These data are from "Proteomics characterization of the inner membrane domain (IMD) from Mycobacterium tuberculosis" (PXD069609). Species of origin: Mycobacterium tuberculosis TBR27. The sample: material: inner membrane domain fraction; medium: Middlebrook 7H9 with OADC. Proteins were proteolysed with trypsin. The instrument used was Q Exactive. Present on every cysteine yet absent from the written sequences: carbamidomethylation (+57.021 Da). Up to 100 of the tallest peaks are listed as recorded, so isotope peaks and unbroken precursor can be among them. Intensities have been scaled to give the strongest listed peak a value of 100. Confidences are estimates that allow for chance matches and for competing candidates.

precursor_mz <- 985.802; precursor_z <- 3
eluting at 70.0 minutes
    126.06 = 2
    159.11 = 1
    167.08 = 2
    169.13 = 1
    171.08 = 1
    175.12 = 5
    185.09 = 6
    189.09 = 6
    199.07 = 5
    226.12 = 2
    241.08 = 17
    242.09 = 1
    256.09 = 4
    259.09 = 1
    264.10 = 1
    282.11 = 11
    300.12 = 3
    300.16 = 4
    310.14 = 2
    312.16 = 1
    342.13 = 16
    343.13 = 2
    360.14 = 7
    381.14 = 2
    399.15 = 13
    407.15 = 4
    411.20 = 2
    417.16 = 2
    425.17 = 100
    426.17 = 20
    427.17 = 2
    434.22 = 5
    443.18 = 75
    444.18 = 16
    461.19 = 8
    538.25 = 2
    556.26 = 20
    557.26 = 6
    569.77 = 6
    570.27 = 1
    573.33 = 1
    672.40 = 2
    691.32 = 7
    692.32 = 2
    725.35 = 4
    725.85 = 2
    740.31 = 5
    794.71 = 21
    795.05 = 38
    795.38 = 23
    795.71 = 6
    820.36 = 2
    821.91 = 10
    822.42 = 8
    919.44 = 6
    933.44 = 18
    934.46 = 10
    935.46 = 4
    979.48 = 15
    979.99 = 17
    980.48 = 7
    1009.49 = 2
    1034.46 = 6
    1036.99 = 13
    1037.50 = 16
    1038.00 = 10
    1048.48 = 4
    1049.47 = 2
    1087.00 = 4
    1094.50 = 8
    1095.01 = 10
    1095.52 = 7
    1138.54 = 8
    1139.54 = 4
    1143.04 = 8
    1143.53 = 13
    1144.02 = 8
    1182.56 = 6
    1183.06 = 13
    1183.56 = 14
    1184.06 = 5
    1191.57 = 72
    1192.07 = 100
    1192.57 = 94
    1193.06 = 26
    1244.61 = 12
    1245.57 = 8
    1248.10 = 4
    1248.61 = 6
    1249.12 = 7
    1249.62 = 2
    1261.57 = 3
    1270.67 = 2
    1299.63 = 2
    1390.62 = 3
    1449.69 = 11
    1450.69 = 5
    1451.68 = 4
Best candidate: (ac)-TDTTLPPDDSLDRIEPVDIEQEMQR (prob. 0.99)
PTMs: acetylation on the N-terminus | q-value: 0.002 | Protein: DNA gyrase subunit A (gyrA, P9WG47) | Taxon: Mycobacterium tuberculosis
Annotation: int(PPDD) 425.17, y20²⁺ iso1 1192.07, y20²⁺ iso2 1192.57, b4-H2O 443.18, y20²⁺ 1191.57, y20²⁺ iso3 1193.06, int(PPDD) iso1 426.17, b5-H2O 556.26, y7 933.44, b2-H2O 241.08, y16²⁺ iso1 979.99, y17²⁺ iso1 1037.50, b3-H2O 342.13, b4-H2O iso1 444.18, y16²⁺ 979.48, y20-NH3²⁺ iso1 1183.56, y17²⁺ 1036.99, y20-NH3²⁺ 1183.06, y19²⁺ iso1 1143.53, y10 1244.61, y18²⁺ iso1 1095.01, y17²⁺ iso2 1038.00, y13²⁺ 821.91, y7 iso1 934.46, y19²⁺ iso2 1144.02, b4 461.19, y13²⁺ iso1 822.42, y19²⁺ 1143.04, y18²⁺ 1094.50, b3 360.14, y18²⁺ iso2 1095.52, y5 691.32, y21²⁺ iso2 1249.12, y16²⁺ iso2 980.48, y21²⁺ iso1 1248.61, y20-H2O²⁺ 1182.56, b5-H2O iso1 557.26, y1 175.12, y20-NH3²⁺ iso2 1184.06, y3 434.22, y21²⁺ 1248.10, y8 1048.48, y7 iso2 935.46, b22²⁺ 1261.57, y6 820.36, y21²⁺ iso3 1249.62, int(PPD) 310.14, y8 iso1 1049.47, y5 iso1 692.32, int(PPDD) iso2 427.17, b3-H2O iso1 343.13, b2-H2O iso1 242.09, b2 259.09, int(PVD) 312.16